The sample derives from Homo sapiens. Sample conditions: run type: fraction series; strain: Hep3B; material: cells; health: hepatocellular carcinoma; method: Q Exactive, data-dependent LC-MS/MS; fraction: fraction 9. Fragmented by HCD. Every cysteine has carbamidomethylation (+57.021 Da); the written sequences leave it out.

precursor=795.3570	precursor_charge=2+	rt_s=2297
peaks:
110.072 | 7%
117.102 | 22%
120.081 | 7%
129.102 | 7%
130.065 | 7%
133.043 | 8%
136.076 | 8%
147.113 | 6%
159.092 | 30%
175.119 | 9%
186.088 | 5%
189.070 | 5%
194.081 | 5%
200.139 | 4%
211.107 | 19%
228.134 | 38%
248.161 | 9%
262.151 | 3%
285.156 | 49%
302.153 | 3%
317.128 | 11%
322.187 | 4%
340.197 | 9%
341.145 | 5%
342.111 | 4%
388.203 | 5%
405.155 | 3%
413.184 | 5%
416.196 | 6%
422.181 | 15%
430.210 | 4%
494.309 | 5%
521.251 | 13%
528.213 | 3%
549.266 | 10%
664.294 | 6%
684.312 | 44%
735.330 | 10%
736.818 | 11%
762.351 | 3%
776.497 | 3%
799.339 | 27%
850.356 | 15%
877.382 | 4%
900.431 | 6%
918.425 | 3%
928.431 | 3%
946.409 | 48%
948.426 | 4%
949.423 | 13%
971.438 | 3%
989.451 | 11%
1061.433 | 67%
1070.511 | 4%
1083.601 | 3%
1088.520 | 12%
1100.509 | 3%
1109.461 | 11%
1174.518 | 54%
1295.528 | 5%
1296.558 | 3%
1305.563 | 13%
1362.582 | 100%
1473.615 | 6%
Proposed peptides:
- VQGMLDFDYVCSR (0.99)
Modifications: only the fixed ones
Theoretical neutral mass: 1588.7014 Da
Intensity explained: 69%
Neutral mass: 1588.699 Da
Order not shown by the fragments: V1-Q2
Peak identities: {"1362.582": "y11", "1061.433": "y8", "1174.518": "y9", "285.156": "b3", "946.409": "y7", "684.312": "y5", "228.134": "b2", "799.339": "y6", "211.107": "b2-NH3", "422.181": "y3", "1305.563": "y10", "521.251": "y4", "736.818": "y12-H2O++", "317.128": "int(QGM)", "175.119": "y1", "136.076": "immonium Y", "133.043": "immonium C(cam)", "120.081": "immonium F", "1473.615": "y12-NH3", "416.196": "b4", "186.088": "int(QG)", "388.203": "a4", "189.070": "int(GM)", "430.210": "int(QGML)", "200.139": "a2", "262.151": "y2", "302.153": "int(GML)", "405.155": "y3-NH3"}